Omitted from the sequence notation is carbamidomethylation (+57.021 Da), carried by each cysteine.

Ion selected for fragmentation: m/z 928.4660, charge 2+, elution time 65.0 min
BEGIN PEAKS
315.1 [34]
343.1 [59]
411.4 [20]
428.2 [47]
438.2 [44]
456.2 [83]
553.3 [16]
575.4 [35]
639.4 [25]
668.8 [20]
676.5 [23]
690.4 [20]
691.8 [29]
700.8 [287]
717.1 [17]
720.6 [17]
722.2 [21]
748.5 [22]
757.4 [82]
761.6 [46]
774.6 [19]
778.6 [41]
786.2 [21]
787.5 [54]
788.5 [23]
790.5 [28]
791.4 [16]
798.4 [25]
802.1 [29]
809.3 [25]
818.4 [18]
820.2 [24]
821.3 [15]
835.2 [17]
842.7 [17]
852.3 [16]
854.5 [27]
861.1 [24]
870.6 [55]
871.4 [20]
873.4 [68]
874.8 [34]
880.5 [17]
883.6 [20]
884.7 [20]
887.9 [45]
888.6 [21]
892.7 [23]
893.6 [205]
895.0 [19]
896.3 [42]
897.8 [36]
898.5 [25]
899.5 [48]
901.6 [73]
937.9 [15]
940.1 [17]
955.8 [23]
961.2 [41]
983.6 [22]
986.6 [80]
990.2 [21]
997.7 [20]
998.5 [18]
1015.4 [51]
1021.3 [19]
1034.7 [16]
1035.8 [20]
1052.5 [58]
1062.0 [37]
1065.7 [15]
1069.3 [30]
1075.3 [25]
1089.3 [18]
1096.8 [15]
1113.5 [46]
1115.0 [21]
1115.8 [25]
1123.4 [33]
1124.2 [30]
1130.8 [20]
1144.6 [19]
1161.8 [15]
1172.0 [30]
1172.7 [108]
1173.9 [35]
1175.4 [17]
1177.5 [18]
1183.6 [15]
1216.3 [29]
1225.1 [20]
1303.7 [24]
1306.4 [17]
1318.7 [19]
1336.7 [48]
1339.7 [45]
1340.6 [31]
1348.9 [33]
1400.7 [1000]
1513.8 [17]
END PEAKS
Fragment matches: 639.4 y5 | 786.2 y6 | 873.4 y7 | 986.6 y8 | 1172.7 y10 | 1303.7 y11 | 1400.7 y12 | 700.8 y12^2 | 757.4 y13^2 | 456.2 b5 | 870.6 b9 | 983.6 b10 | 438.2 b5-H2O | 1052.5 b11-H2O | 871.4 b9 13C
Best match: ITGAIPMGELSM[+15.9949]YTLSR
Est. probability: 0.99
Could also be: none in contention
Molecular formula: C80H134N20O26S2; Mass error: -2.4 ppm; Intensity explained: 45%; Bond coverage: 8 of 16

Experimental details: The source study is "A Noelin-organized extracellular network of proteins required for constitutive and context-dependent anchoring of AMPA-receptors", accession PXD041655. The study covers Mus musculus and Rattus norvegicus. Experimental condition: method: Orbitrap Elite, nanoLC-MS/MS, CID top-10, positive; genotype: wild type; treatment: affinity purification with anti-GluA1-4 antibody mix. Protease used: trypsin. These are CID spectra. MS2 resolution: low (0.5 m/z tolerance).